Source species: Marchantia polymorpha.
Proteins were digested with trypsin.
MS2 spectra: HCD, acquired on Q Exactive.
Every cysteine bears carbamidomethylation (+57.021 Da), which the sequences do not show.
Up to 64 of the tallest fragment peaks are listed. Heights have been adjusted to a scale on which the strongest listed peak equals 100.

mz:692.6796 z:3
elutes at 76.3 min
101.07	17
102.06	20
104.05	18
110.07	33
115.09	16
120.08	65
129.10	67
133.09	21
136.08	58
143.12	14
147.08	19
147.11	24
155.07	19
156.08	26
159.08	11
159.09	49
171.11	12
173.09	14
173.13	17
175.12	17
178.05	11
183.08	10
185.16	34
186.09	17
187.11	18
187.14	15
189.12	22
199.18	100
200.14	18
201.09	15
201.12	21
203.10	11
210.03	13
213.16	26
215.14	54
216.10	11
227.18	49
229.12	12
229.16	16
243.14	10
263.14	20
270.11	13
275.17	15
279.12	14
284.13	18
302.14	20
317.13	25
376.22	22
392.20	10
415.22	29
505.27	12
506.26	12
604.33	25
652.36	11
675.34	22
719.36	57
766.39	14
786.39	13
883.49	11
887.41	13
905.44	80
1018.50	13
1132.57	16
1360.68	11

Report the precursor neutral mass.
2075.017 Da; that is (m/z − 1.00728) times 3.

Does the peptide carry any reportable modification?
No, none to report.

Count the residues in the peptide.
It has 20 residues.

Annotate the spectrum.
immonium Q	101.07
immonium E	102.06
y1-H2O	129.10
y1	147.11
immonium W	159.09
a2	199.18
y2-H2O	200.14
y2-NH3	201.12
int GSA	216.10
b2	227.18
y3	275.17
y4	376.22
y5	505.27
y6	604.33
y7	719.36
b8	786.39
y8	905.44
y10	1132.57

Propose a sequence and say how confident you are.
* LITGSADQSANIWDVETGAK - very high, 99%

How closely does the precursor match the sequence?
Theoretical m/z = 692.6796, thus error = -0.1 ppm.